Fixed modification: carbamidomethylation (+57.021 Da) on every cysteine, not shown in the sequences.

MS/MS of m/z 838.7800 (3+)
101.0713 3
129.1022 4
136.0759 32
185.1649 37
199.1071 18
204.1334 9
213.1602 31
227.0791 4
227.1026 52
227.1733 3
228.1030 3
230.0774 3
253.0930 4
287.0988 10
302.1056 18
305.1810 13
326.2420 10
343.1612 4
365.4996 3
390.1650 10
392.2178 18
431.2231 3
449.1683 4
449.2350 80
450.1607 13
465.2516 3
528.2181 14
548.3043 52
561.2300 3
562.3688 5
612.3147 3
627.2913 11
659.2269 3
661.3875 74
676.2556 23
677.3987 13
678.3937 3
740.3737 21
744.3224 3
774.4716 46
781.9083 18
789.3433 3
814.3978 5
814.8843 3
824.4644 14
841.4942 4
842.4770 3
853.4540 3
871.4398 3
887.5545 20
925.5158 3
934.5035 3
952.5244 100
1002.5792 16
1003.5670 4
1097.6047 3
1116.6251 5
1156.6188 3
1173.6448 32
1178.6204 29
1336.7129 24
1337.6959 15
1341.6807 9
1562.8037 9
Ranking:
1. LVIVHDFQPEYGNDLILVGSTGK (secure)
Modifications: none
Calculated mass: 2513.3166 Da
Mass error: +0.6 ppm
Share of listed intensity explained: 88%
Cleavages seen: 18 of 22
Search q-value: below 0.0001
From protein: Universal stress protein (BSQ49_00220, A0A3Q8CKZ3)
Precursor neutral mass: 2513.318 Da
Residues whose order the peaks leave open: L1-V2, V4-H5, P9-E10, G22-K23
Fragment annotation: 101.0713 Imm-Q; 129.1022 y1-H2O; 136.0759 Imm-Y; 185.1649 a2; 199.1071 internal-PE-CO; 204.1334 y2; 213.1602 b2; 227.1026 internal-PE; 227.1733 internal-LI; 230.0774 internal-ND; 253.0930 internal-HD; 287.0988 internal-GND; 305.1810 y3; 326.2420 b3; 343.1612 internal-NDL; 390.1650 internal-PEY; 392.2178 y4; 431.2231 y5-H2O; 449.2350 y5; 450.1607 internal-YGND; 528.2181 internal-HDFQ; 548.3043 y6; 561.2300 internal-PEYGN; 562.3688 b5; 661.3875 y7; 676.2556 internal-PEYGND; 677.3987 b6; 774.4716 y8; 781.9083 y15(2+); 814.3978 b14(2+); 824.4644 b7; 887.5545 y9; 934.5035 b8-H2O; 952.5244 b8; 1002.5792 y10; 1116.6251 y11; 1156.6188 y12-NH3; 1173.6448 y12; 1178.6204 b10; 1336.7129 y13; 1341.6807 b11; 1562.8037 y15

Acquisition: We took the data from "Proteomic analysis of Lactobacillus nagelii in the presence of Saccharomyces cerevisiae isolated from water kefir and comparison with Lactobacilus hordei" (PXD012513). Proteolytic enzyme: trypsin. Data were collected with HCD fragmentation on Q Exactive HF.